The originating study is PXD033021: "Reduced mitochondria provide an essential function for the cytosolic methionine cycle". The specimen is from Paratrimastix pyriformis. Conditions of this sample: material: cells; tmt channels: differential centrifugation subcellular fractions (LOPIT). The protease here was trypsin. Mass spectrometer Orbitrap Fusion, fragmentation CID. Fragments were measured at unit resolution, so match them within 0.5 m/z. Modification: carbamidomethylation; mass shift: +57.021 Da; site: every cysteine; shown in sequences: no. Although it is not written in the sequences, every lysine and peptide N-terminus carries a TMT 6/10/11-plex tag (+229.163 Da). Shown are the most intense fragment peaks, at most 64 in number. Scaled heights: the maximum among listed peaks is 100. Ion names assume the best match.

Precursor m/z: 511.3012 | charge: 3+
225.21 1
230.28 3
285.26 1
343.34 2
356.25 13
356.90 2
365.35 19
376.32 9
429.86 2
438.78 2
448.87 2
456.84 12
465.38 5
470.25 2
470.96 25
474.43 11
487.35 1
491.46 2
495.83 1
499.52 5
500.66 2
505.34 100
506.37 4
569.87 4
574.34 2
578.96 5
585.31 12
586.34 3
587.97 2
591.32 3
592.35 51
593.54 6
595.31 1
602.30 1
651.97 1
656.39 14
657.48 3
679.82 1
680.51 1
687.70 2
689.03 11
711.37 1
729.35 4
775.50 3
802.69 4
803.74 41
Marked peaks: {"y1": 376.32, "y2": 505.34, "y3": 592.35, "y4": 729.35, "y4++": 365.35, "y5++": 438.78, "y6++": 474.43, "b3": 585.31, "b4": 656.39, "b5": 803.74, "b6++": 470.96, "b8++": 578.96, "y3-H2O": 574.34, "y4-H2O++": 356.25, "y2 isotope": 506.37, "b3 isotope": 586.34, "y3 isotope": 593.54, "b4 isotope": 657.48}
Match: LLEAFHSEK
Confidence: high
Other contenders: n/a
Mods: only the fixed ones
Calculated mass: 1530.8812 Da
Precursor mass error: +0.4 ppm
Share of listed intensity explained: 80%
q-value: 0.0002